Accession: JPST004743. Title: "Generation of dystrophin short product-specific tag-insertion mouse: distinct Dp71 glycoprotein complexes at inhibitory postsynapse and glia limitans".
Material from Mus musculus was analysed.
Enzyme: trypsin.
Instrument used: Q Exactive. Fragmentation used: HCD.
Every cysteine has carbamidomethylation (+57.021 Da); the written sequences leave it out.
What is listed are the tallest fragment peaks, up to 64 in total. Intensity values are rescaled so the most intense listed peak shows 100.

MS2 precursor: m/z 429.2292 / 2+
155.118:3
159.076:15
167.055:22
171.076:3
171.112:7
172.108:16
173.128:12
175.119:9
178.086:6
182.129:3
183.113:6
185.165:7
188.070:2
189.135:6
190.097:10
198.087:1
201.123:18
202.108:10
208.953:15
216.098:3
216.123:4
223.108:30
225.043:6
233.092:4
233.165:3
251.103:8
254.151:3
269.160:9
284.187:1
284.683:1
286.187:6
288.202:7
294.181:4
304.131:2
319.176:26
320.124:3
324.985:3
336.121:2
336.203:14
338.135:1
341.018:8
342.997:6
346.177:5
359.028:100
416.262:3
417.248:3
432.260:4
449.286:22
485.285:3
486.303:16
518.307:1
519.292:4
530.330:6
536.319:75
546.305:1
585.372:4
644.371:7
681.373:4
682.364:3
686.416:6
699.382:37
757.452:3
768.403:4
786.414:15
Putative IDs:
1. ASYSLFR(me) [strong]
Theoretical neutral mass: 856.4443 Da
Error: -0.5 ppm
Bonds covered: 6 of 6
Fragment annotation: 159.08 (b2), 172.11 (y1-NH3), 189.14 (y1), 304.13 (b3-H2O), 319.18 (y2-NH3), 320.12 (internal-SYS-H2O), 336.20 (y2), 338.14 (internal-SYS), 432.26 (y3-NH3), 449.29 (y3), 518.31 (y4-H2O), 519.29 (y4-NH3), 536.32 (y4), 681.37 (y5-H2O), 699.38 (y5), 768.40 (y6-H2O), 786.41 (y6)